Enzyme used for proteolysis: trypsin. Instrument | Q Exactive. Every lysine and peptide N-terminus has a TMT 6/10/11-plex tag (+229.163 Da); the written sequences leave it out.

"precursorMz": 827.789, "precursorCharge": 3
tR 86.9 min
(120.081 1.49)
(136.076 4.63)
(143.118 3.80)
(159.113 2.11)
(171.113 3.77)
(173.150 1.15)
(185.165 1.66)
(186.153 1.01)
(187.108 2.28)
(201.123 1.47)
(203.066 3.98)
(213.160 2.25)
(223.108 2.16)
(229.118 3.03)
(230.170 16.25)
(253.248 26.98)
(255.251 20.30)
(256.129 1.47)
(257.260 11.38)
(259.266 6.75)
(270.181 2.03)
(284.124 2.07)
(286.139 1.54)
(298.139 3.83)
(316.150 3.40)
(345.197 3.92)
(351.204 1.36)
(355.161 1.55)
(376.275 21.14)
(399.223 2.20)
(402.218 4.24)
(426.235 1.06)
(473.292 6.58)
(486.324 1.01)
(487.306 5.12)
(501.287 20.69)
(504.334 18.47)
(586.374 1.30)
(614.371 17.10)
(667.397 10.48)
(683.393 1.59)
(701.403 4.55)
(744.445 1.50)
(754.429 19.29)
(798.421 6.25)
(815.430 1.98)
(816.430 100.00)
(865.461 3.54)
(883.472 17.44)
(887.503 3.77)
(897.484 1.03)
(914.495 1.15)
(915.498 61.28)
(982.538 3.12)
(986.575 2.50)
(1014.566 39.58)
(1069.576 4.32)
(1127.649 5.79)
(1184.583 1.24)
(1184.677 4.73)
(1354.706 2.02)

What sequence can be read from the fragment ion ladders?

For the precursor at m/z 827.789 in charge state 3+, the neutral mass is 2480.345 Da.

y ions, from the C-terminus, starting at water plus a proton (19.018):
y1 376.275: +357.257 = K(+229.16)
y2 504.334: +128.059 = Q
y3 667.397: +163.063 = Y
y4 754.429: +87.032 = S
y5 883.472: +129.043 = E
y6 982.538: +99.066 = V
y7 1069.576: +87.038 = S
y 1354.706: +285.130 = a gap that could be E + R, or V + W
Between the last y ion and the whole peptide (MH+): 1126.65 = a stretch that the mass alone does not identify

b series, read from the N-terminus, beginning at a proton (1.007):
b1 345.197: +344.190 = D with the terminal +229.16
b2 402.218: +57.021 = G
b3 501.287: +99.069 = V
b4 614.371: +113.084 = L/I
b5 701.403: +87.032 = S
b6 816.430: +115.027 = D
b7 915.498: +99.068 = V
b8 1014.566: +99.068 = V
b9 1127.649: +113.083 = L/I
b10 1184.677: +57.028 = G

Given the precursor mass, the b ion at 1184.677 and the y ion at 1069.576 break bonds that are 228.11 apart: a gap that could be D + L/I, or E + V, or M + P

Result: DGVLSDVVLG<228.11>SVESYQK, incomplete where a mass is shown. Mass does not tell L from I, so L stands for either.

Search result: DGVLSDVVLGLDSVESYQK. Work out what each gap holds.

Gap 228.11 -> LD (228.111)
Calculated mass 2480.342 Da; observed 2480.345 Da.

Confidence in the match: very high, 99%
Fragment ions: 816.430 = b6, 915.498 = b7, 1014.566 = b8, 376.275 = y1, 501.287 = b3, 754.429 = y4, 504.334 = y2, 883.472 = y5, 614.371 = b4, 230.170 = whole tag, 667.397 = y3, 473.292 = a3, 798.421 = b6-H2O, 1127.649 = b9, 487.306 = y2-NH3, 1184.677 = b10, 136.076 = immonium Y, 701.403 = b5, 1069.576 = y7, 402.218 = b2, 203.066 = int. SD, 345.197 = b1, 298.139 = int. LSD-H2O, 143.118 = int. LG-CO, 171.113 = int. LG, 887.503 = a7, 865.461 = y5-H2O, 316.150 = int. LSD, 982.538 = y6, 229.118 = int. LD, 986.575 = a8, 187.108 = int. SV, 213.160 = int. VL, 399.223 = int. LGLD, 159.113 = int. SV-CO, 270.181 = int. GVL, 1354.706 = y10, 185.165 = int. VL-CO, 683.393 = b5-H2O, 286.139 = int. GLD, 201.123 = int. LS, 586.374 = a4, 897.484 = b7-H2O, 486.324 = y2-H2O